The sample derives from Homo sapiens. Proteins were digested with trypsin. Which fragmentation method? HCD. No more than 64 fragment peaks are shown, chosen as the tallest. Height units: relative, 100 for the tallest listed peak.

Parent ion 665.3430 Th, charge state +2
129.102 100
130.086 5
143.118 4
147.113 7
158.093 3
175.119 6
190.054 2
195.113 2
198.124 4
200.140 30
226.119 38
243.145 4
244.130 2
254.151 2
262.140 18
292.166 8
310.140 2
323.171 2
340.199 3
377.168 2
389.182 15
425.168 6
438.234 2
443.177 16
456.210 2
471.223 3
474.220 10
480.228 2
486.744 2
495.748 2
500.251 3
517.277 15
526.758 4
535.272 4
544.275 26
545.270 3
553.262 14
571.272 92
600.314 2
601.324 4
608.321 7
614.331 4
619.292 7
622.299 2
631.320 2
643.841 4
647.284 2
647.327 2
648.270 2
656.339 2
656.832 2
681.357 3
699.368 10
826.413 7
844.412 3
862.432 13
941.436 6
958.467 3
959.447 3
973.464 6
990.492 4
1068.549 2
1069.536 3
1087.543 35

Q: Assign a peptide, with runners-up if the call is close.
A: [Carbamyl]-AKPQYKPPDDK [near certain]

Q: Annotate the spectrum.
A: y1 at 147.113 | y2 at 262.140 | y3 at 377.168 | y4 at 474.220 | y5 at 571.272 | y6 at 699.368 | y7 at 862.432 | y8 at 990.492 | y8++ at 495.748 | y9 at 1087.543 | y9++ at 544.275 | y10++ at 608.321 | b2 at 243.145 | b3 at 340.199 | b5 at 631.320 | b9 at 1068.549 | y1-H2O at 129.102 | y1-NH3 at 130.086 | y2-H2O at 244.130 | y4-H2O at 456.210 | y5-H2O at 553.262 | y6-H2O at 681.357 | y8-NH3 at 973.464 | y8-H2O++ at 486.744 | y9-H2O at 1069.536 | y9-H2O++ at 535.272 | b2-NH3 at 226.119 | b3-NH3 at 323.171 | parent-H2O++ at 656.339 | parent-NH3++ at 656.832 | internal PP at 195.113 | internal YK at 292.166 | internal PPD at 310.140 | internal PQY at 389.182 | internal PPDD at 425.168 | internal KPPD at 438.234 | internal KPQY at 517.277 | internal PQYKP at 614.331